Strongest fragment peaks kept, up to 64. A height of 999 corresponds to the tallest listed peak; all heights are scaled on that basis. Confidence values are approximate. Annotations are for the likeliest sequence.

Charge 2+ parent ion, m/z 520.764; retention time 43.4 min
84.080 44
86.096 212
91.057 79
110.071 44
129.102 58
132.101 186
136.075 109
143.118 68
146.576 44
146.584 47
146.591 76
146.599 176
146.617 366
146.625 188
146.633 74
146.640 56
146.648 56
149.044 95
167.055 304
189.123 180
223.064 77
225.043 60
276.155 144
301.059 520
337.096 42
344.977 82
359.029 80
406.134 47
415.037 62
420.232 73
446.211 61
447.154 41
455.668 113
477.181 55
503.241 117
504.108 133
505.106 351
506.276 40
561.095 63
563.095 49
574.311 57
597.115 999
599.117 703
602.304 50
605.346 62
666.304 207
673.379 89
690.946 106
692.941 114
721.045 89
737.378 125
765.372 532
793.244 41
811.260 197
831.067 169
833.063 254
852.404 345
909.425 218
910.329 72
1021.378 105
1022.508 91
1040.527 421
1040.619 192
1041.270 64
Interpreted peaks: y1 = 132.101, y2 = 189.123, y3 = 276.155, b4 = 503.241, b5 = 666.304, b6 = 765.372, b7 = 852.404, b8 = 909.425, b5-CH4SO = 602.304, b8-H2O^2+ = 446.211, a6 = 737.378, L/I immonium = 86.096, Y immonium = 136.075
Likeliest peptide: RQM[+15.9949]AYVSGL, probability 99%
Chemical formula: C44H73N13O14S
Theoretical neutral mass: 1039.5121 Da
Cleavages seen: 5 of 8
Taxon: Homo sapiens
Precursor neutral mass: 1039.513 Da

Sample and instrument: Organism: Homo sapiens. Sample conditions: run type: fraction series; strain: SK-N-MC expressing HLA-A*02:01; material: cells; health: Ewing sarcoma; treatment: untreated; extract: HLA class I peptides (bb7.2 immunoprecipitation); fraction: 9. Take into account that no protease digestion was applied to these peptides. Spectrometer: Orbitrap Fusion.